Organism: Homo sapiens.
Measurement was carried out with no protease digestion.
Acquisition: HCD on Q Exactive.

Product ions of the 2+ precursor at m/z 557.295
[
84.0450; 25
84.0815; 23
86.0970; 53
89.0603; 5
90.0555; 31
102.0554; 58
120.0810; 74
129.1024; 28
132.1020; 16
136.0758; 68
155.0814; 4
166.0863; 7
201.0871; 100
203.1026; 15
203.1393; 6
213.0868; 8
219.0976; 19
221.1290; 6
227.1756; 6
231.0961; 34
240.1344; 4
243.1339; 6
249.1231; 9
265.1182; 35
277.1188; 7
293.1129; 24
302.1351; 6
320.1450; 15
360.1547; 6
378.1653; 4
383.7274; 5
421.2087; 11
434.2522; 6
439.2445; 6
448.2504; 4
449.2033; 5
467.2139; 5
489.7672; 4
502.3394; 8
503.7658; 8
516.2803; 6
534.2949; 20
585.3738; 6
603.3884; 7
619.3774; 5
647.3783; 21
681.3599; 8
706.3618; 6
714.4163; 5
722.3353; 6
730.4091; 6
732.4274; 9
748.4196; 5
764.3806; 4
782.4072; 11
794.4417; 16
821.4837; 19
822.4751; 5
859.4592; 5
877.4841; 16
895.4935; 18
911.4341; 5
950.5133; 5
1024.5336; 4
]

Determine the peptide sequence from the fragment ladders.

The 2+ precursor ion, m/z 557.295, has neutral mass 1112.575 Da.

Starting from water plus a proton (19.018), the y series reads from the C-terminus:
y1 90.0555: +71.0377 = A
y2 219.0976: +129.0421 = E
y3 320.1450: +101.0474 = T
y4 467.2139: +147.0689 = F
y? 821.4837: +354.2698 = an unread stretch
y? 950.5133: +129.0296 = E
Final y -> MH+: 163.07 = Y

b ions: N-terminus first, starting mass one proton (1.007):
b2 293.1129: +292.1056 = perhaps E + Y (order unknown)
b3 421.2087: +128.0958 = K
b4 534.2949: +113.0862 = L/I
b5 647.3783: +113.0834 = L/I
b6 794.4417: +147.0634 = F
b7 895.4935: +101.0518 = T
b8 1024.5336: +129.0401 = E
End of the b ladder to MH+ - H2O: 71.04 = A

Answer: the peptide is YEKILFTEA, with calculated mass 1112.575 Da. The steps do not tell L from I, so the letters chosen there are not shown by the ladders.

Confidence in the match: near certain, 99%
Identified fragments: 201.0871 -> y2-H2O; 120.0810 -> immonium F; 136.0758 -> immonium Y; 102.0554 -> immonium E; 86.0970 -> immonium L/I; 265.1182 -> a2; 231.0961 -> internal TE; 90.0555 -> y1; 84.0450 -> immonium E-H2O; 293.1129 -> b2; 84.0815 -> immonium K-NH3; 647.3783 -> b5; 534.2949 -> b4; 821.4837 -> y7; 219.0976 -> y2; 895.4935 -> b7; 877.4841 -> b7-H2O; 794.4417 -> b6; 203.1026 -> internal TE-CO; 320.1450 -> y3; 421.2087 -> b3; 249.1231 -> internal FT; 502.3394 -> internal KILF; 503.7658 -> b8-H2O²⁺; 213.0868 -> internal TE-H2O; 516.2803 -> b4-H2O; 302.1351 -> y3-H2O; 221.1290 -> internal FT-CO; 227.1756 -> internal IL; 439.2445 -> b7-H2O²⁺; 360.1547 -> internal FTE-H2O; 449.2033 -> y4-H2O; 467.2139 -> y4; 619.3774 -> a5; 950.5133 -> y8; 378.1653 -> internal FTE; 1024.5336 -> b8; 448.2504 -> b7²⁺